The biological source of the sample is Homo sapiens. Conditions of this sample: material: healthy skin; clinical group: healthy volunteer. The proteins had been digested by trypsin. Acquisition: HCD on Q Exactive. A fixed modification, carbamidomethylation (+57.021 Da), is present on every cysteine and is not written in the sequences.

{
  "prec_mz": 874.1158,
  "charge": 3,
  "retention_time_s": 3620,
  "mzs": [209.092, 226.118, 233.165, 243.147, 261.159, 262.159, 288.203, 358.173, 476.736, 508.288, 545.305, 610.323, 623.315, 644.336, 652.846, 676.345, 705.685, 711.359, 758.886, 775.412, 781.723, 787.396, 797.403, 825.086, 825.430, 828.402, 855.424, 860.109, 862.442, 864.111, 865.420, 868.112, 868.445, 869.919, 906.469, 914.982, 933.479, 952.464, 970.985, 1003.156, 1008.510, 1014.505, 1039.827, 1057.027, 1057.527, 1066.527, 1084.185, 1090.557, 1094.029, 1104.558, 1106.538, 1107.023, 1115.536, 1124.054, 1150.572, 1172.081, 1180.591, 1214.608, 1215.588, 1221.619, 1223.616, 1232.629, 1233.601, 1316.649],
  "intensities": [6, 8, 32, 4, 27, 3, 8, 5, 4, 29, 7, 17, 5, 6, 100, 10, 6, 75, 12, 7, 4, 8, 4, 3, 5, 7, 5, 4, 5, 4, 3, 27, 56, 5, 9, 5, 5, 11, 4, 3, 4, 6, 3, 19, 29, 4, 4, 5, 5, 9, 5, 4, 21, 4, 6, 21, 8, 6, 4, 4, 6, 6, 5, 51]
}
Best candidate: FLIDSSEGVRPDGFAHIRDFVSR (probable)
Molecular formula: C117H178N34O35 | Calculated monoisotopic mass: 2619.3194 Da | Mass error: +2.4 ppm | Cleavages seen: 10 of 22 | Measured neutral mass: 2619.326 Da
Explained peaks:
- a2, 233.165
- b2-H2O, 243.147
- b2, 261.159
- y4, 508.288
- y5, 623.315
- y11-NH3++, 644.336
- y11++, 652.846
- y13++, 758.886
- y21+++, 787.396
- y22+++, 825.086
- p-H2O+++, 868.112
- p-NH3+++, 868.445
- y16-NH3++, 906.469
- y16++, 914.982
- y17-NH3++, 970.985
- y18-NH3++, 1014.505
- b19++, 1057.027
- y19-H2O++, 1057.527
- y19++, 1066.527
- y20-NH3++, 1115.536
- y20++, 1124.054
- y21-NH3++, 1172.081
- y21++, 1180.591
- b22-H2O++, 1214.608
- b22++, 1223.616
- b12, 1316.649